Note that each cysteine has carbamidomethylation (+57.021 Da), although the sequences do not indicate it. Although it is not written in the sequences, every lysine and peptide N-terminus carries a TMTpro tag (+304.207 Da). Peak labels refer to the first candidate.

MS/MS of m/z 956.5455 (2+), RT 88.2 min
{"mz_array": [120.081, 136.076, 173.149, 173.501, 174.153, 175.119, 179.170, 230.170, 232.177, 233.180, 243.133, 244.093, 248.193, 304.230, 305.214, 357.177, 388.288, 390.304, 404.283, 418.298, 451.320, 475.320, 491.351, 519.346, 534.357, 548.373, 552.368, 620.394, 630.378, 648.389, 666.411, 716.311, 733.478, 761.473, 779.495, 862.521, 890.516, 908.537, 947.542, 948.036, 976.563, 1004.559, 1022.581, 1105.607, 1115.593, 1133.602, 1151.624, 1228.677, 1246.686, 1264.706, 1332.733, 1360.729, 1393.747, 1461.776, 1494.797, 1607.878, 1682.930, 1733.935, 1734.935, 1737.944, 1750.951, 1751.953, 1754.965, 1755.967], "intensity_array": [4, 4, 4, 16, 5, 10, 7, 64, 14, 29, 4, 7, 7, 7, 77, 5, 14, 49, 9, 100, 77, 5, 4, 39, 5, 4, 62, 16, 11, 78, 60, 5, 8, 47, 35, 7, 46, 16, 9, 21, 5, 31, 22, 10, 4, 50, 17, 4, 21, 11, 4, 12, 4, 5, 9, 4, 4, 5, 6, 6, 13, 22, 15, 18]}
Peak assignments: y1 (451.320), y2 (552.368), y3 (666.411), y4 (779.495), y5 (908.537), y6 (1022.581), y7 (1151.624), y8 (1264.706), y9 (1393.747), y10 (1494.797), b1 (418.298), b2 (519.346), b3 (648.389), b4 (761.473), b5 (890.516), b6 (1004.559), b7 (1133.602), b8 (1246.686), b9 (1360.729), b10 (1461.776), y2-18 (534.357), b3-18 (630.378), b7-18 (1115.593), b8-18 (1228.677), a1 (390.304), a2 (491.351), a3 (620.394), a4 (733.478), a5 (862.521), a6 (976.563), a7 (1105.607), a9 (1332.733), p-18^2+ (947.542), p-17^2+ (948.036), int(EL) (243.133), int(EN) (244.093), int(LEN) (357.177), intact tag (305.214)
Hits:
1. LTELENELNTK, probability 0.99
PTMs: only the fixed ones
Chemical formula: C71[13C]14H144N16[15N]4O28
Precursor mass error: -2.4 ppm
Matched intensity: 77%
Backbone bonds with an ion: 10 of 10
Order not shown by the fragments: none

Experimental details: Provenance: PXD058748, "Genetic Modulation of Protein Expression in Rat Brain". Derived from Rattus norvegicus. The sample: material: whole brain. enzyme=trypsin. Peptides were fragmented with HCD and the spectra were recorded on Orbitrap Fusion.